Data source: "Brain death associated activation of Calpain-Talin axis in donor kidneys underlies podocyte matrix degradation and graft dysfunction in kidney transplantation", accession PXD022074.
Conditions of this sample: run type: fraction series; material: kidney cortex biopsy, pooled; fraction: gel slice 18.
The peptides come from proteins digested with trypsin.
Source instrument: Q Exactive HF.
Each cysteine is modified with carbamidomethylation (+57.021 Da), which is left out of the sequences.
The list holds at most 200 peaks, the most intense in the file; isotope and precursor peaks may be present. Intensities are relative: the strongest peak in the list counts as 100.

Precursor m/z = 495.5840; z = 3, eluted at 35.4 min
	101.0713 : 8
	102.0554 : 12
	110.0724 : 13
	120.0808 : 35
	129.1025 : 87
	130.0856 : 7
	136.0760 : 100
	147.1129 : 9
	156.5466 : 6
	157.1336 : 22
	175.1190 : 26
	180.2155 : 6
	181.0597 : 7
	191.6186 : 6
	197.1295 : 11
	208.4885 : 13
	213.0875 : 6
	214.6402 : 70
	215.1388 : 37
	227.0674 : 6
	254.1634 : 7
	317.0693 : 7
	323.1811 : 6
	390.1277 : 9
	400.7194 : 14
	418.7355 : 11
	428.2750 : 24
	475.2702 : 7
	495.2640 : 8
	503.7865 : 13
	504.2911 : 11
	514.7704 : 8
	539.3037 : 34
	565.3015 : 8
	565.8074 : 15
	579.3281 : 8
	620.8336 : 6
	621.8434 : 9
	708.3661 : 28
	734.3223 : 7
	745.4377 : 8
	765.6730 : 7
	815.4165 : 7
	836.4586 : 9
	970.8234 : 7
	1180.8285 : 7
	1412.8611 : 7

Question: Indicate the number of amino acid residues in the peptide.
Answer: Residues: 12.

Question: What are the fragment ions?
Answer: 147.1129: y1, 579.3281: y4, 708.3661: y5, 836.4586: y6, 418.7355: y6^2+, 475.2702: y7^2+, 503.7865: y8^2+, 539.3037: y9^2+, 620.8336: y10^2+, 129.1025: y1-18, 130.0856: y1-17, 227.0674: b2-18, 390.1277: b3-18, 102.0554: a1, 120.0808: F immonium, 136.0760: Y immonium, 504.2911: y8^2+ 13C

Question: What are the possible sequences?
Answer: EDYAGLKEEFRK
Probability correct: 0.99

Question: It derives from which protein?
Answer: Glutathione S-transferase omega-1 (GSTO1, P78417), residues 137 to 148.

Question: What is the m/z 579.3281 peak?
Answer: The ion at m/z 579.3281 is y4, corresponding to the last 4 residues (EFRK), charge 1+.

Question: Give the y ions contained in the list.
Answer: y1, y4, y5, y6, y7, y8, y9 and y10.